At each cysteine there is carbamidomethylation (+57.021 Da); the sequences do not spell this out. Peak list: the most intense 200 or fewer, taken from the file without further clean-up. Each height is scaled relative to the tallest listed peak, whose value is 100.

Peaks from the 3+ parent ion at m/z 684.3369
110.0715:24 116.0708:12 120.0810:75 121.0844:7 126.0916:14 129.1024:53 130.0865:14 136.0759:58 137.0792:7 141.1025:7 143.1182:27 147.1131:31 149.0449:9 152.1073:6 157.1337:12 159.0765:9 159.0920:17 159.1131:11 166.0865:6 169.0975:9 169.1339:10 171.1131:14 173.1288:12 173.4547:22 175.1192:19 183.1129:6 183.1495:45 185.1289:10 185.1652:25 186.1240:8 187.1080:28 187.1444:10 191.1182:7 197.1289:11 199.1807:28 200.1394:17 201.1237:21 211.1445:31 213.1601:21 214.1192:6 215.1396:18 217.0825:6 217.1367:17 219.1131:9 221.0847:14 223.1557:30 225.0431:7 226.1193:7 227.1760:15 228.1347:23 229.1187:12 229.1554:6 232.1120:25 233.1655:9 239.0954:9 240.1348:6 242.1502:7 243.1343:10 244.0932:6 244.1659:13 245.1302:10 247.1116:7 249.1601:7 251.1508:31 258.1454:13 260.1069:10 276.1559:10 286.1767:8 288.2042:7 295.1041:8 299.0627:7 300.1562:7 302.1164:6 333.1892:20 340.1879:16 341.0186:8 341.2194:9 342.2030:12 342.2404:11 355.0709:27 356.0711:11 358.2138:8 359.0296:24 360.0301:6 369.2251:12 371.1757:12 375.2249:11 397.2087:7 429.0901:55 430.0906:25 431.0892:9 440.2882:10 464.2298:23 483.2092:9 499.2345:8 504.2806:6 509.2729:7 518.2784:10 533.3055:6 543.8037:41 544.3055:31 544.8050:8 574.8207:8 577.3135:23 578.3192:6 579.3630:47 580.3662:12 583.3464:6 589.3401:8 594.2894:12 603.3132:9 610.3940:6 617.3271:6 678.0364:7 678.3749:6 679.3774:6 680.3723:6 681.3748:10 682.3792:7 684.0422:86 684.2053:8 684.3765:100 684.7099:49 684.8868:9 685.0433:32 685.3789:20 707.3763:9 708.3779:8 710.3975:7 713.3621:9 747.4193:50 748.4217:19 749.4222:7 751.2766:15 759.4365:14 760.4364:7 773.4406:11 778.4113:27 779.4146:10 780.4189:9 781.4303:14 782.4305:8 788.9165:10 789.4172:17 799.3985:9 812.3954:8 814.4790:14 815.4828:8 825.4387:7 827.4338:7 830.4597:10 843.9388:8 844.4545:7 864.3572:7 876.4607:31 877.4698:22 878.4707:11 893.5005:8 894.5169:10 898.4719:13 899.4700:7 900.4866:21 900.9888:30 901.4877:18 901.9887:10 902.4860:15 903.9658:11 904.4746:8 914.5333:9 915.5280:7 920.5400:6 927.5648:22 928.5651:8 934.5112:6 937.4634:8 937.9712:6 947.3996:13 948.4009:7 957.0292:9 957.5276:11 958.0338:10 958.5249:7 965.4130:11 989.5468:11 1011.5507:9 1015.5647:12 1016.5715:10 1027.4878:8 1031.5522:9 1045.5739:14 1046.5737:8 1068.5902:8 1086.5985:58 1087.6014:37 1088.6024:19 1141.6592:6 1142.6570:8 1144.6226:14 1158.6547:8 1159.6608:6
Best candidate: CVDTSMGLTPLEGLIMGTR 99%
Mods: only the fixed ones | Monoisotopic mass: 2049.9897 Da | Explained intensity: 18% | Observed mass: 2049.989 Da | Order not shown by the fragments: C1-V2, D3-G7, G13-L14, G17-T18
Marked peaks: 175.1192 -> y1 | 232.1120 -> a2 | 260.1069 -> b2 | 333.1892 -> y3 | 464.2298 -> y4 | 543.8037 -> y10++ | 544.3055 -> y10++ iso1 | 544.8050 -> y10++ iso2 | 577.3135 -> y5 | 578.3192 -> y5 iso1 | 747.4193 -> y7 | 748.4217 -> y7 iso1 | 749.4222 -> y7 iso2 | 751.2766 -> b7 | 864.3572 -> b8 | 876.4607 -> y8 | 877.4698 -> y8 iso1 | 878.4707 -> y8 iso2 | 947.3996 -> b9-H2O | 948.4009 -> b9-H2O iso1 | 965.4130 -> b9 | 989.5468 -> y9 | 1068.5902 -> y10-H2O | 1086.5985 -> y10 | 1087.6014 -> y10 iso1 | 1088.6024 -> y10 iso2

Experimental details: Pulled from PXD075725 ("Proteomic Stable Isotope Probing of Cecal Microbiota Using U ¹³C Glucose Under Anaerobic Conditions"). Protease used: trypsin. Spectra were acquired by HCD fragmentation; the instrument was Orbitrap Fusion Lumos.